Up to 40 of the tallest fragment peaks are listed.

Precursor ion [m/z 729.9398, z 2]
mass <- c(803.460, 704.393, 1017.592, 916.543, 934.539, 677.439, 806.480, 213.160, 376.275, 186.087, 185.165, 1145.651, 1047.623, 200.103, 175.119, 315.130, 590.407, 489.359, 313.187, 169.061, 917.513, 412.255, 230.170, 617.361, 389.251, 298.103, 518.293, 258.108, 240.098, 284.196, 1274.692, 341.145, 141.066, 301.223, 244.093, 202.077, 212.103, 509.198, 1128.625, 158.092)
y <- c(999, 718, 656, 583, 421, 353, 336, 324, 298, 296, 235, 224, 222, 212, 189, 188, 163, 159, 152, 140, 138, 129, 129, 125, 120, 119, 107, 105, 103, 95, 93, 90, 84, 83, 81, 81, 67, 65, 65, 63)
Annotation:
376.275 y1+
489.359 y2+
590.407 y3+
677.439 y4+
806.480 y5+
934.539 y6+
1047.623 y7+
213.160 b2+
284.196 b3+
412.255 b4+
917.513 y6-NH3+
185.165 a2+
313.187 internal LAQ
230.170 tag ion
Potential peptides:
1. VLAQIQESTLK[TMT6plex] - near certain, 99%
Molecular formula: C62[13C]4H116N15[15N]O20
Mass error: -0.4 ppm
Bond coverage: 9 of 10
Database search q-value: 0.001
Measured neutral mass: 1457.865 Da

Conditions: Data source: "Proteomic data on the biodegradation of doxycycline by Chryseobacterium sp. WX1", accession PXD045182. The sample material stems from Chryseobacterium sp. P567. Sample conditions: strain: WX1; material: cells; time: 24 h; medium: doxycycline degradation medium. The digestion used trypsin. The mass spectrometer used was Orbitrap Exploris 480, with HCD as the fragmentation method.